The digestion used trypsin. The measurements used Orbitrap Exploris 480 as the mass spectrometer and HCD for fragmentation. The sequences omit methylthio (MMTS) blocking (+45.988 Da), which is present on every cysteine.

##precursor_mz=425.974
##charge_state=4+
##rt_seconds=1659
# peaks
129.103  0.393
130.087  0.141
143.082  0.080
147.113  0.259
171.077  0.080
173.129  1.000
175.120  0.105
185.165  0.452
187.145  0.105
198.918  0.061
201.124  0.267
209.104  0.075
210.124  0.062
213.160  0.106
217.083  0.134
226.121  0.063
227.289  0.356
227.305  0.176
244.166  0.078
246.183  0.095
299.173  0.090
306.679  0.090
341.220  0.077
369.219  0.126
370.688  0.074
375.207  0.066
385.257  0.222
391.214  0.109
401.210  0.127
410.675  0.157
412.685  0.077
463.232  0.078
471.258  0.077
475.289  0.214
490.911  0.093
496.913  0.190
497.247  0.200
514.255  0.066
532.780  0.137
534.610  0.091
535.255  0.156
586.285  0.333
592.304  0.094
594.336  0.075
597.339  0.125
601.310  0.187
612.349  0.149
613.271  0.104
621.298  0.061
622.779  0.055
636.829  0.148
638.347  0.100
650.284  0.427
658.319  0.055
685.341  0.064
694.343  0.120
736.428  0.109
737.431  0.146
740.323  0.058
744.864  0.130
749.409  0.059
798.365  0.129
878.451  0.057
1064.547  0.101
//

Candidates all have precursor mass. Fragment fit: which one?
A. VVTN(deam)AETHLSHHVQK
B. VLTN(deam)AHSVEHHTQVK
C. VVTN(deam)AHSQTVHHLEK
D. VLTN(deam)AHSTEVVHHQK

B fits best. Matches among the b and y ions: 2 for A, 19 for B, 2 for C and 12 for D.

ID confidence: 98%
Peak annotations:
- 129.10: y1-H2O
- 130.09: y1-NH3
- 147.11: y1
- 185.17: a2
- 213.16: b2
- 246.18: y2
- 306.68: y5 2+
- 375.21: y6 2+
- 401.21: y10 3+
- 463.23: y12 3+
- 475.29: y4
- 496.91: y13 3+
- 497.25: y13 3+ 13C
- 532.78: y9 2+
- 534.61: y14 3+
- 592.30: y10-H2O 2+
- 594.34: y5-H2O
- 601.31: y10 2+
- 612.35: y5
- 636.83: y11 2+
- 685.34: y12-H2O 2+
- 694.34: y12 2+
- 744.86: y13 2+
- 749.41: y6
- 878.45: y7
- 1064.55: y9